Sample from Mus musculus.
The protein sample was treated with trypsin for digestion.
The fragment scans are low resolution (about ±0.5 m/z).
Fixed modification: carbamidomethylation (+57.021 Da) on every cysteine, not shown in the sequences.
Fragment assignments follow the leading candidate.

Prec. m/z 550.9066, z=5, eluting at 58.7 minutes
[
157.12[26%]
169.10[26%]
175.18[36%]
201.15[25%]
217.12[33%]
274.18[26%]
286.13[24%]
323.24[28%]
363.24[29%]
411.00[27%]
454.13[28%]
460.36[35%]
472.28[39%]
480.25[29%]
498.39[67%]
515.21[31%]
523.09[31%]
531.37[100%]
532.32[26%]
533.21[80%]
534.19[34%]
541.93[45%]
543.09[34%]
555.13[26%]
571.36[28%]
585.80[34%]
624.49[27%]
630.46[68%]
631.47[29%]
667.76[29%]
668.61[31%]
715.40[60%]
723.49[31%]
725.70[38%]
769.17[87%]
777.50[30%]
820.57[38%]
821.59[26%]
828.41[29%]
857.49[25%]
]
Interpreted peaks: 175.18 [y1 +R], 201.15 [y3^2 +LI], 498.39 [y4 +P], 723.49 [y6 +PK], 820.57 [y7 +P], 411.00 [y7^2], 157.12 [y1-18], 624.49 [b6-18], 217.12 [a2], 480.25 [b9^2 or y4-18]
Suggested sequence: MISGRPAMDIPPIHPGM(ox)IPPKPLIR
Confidence: 0.60
Lower-ranked matches: MISGRPAM(ox)DIPPIHPGMIPPKPLIR (0.20); M(ox)ISGRPAMDIPPIHPGMIPPKPLIR (0.10)
The site of the modification is ambiguous.
Source protein: Protein PRRC2C (Prrc2c, Q3TLH4) | Observed mass: 2749.497 Da